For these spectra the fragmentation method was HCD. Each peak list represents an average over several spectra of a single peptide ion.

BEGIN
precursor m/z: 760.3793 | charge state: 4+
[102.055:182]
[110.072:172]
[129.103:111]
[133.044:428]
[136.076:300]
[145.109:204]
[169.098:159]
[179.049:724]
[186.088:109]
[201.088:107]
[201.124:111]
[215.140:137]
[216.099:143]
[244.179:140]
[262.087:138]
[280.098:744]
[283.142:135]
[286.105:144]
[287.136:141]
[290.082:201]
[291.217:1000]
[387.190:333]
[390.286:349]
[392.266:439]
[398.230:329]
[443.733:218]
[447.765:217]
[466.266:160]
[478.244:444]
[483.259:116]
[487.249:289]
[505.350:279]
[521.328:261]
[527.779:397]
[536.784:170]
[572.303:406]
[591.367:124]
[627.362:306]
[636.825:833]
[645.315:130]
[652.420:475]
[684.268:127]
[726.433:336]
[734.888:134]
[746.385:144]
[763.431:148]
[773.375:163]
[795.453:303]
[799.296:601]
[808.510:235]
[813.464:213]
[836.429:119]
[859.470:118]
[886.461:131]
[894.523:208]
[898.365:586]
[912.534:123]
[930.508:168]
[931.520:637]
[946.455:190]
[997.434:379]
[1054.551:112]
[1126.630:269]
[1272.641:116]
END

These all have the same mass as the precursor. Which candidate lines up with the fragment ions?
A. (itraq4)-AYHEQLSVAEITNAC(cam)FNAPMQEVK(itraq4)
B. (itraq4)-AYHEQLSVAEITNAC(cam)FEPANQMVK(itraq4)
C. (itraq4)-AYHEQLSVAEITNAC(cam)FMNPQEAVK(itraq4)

Chosen: B ((itraq4)-AYHEQLSVAEITNAC(cam)FEPANQMVK(itraq4)).

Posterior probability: 0.99
Ions assigned: 291.217: y1, 636.825: b10^2, 931.520: y7, 478.244: b7-H2O^2, 133.044: imm(C(cam)), 572.303: b9^2, 527.779: b8-H2O^2, 390.286: y2, 387.190: b5^2, 136.076: imm(Y), 487.249: b7^2, 521.328: y3, 443.733: b6^2, 145.109: whole tag, 102.055: imm(E), 110.072: imm(H), 536.784: b8^2, 773.375: b5, 466.266: y7^2, 169.098: internal PA, 763.431: y5, 216.099: internal TN, 287.136: internal TNA, 215.140: internal IT, 283.142: internal PAN, 734.888: b12-H2O^2, 886.461: b6, 645.315: b4, 836.429: b14^2, 1272.641: b10, 1054.551: b8-H2O, 201.124: internal LS, 186.088: internal NA, 201.088: internal AE